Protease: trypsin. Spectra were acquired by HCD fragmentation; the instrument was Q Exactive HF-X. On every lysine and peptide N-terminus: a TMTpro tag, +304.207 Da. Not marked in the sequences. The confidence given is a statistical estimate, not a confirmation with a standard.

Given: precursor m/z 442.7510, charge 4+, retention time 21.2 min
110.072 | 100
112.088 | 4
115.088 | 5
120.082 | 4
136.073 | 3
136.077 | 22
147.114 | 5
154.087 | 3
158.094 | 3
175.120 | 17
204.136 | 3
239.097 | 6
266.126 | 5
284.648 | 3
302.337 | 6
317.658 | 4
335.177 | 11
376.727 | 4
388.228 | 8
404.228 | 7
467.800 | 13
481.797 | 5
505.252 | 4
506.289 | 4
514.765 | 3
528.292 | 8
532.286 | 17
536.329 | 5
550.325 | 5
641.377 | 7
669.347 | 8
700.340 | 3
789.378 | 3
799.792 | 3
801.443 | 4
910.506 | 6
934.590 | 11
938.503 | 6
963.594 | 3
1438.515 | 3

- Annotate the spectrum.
  y_1 = 175.120, y_3 = 404.228, y_4 = 532.286, y_5 = 669.347, y_5++ = 335.177, b_4++ = 376.727, b_6++ = 481.797, b_7++ = 550.325, y_1-NH3 = 158.094, y_6-NH3 = 789.378, int. HQ = 266.126, imm(H) = 110.072, imm(R-NH3) = 112.088, imm(Y) = 136.077

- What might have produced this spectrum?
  {"RYAGPLHHQTQR": 0.99}

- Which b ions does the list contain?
  b4, b6 and b7.

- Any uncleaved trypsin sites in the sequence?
  1 (after R1).